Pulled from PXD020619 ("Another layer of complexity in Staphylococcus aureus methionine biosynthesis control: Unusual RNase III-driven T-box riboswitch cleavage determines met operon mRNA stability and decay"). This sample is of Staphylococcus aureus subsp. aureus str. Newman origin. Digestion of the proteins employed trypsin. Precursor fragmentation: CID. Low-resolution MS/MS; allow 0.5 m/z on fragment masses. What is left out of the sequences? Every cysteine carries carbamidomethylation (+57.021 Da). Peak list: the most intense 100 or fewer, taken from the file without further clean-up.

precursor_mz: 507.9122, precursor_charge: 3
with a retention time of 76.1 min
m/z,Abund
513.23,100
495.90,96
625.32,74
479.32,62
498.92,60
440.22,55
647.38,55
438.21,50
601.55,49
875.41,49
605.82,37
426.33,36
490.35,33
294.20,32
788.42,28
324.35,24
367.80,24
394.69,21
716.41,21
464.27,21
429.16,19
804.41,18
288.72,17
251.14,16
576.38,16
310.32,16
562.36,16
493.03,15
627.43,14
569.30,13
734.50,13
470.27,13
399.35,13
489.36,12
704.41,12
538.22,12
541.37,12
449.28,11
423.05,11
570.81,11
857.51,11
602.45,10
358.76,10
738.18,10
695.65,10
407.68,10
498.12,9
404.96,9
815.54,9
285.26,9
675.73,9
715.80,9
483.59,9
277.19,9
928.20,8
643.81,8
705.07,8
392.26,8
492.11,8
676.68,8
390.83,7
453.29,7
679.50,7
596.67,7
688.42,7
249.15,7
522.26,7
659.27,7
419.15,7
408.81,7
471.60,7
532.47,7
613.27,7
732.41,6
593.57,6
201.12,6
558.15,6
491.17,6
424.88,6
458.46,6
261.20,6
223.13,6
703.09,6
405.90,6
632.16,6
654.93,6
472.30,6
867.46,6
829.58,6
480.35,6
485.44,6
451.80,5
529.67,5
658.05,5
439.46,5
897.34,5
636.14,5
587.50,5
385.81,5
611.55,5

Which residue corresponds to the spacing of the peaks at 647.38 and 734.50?
Gap of 87.12 observed, consistent with residue mass 87.03 for serine (S).

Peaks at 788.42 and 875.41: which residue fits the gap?
Between the peaks lies a gap of 86.99, matching serine (S), for which the residue mass is 87.03.

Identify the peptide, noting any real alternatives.
LHLDPASYSDEFK
Confidence: confident

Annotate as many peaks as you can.
  251.14 b2
  277.19 y2-NH3
  288.72 b5++
  294.20 y2
  324.35 b6++
  358.76 b7-H2O++
  367.80 b7++
  394.69 y6++
  438.21 y7++
  440.22 b8-H2O++
  449.28 b8++
  479.32 b4
  480.35 b4 isotope
  493.03 b9++
  522.26 y9++
  538.22 y4
  541.37 b10-H2O++
  576.38 b5
  605.82 b11-H2O++
  625.32 y5
  647.38 b6
  688.42 b12++
  705.07 y12++
  716.41 b7-H2O
  734.50 b7
  788.42 y6
  875.41 y7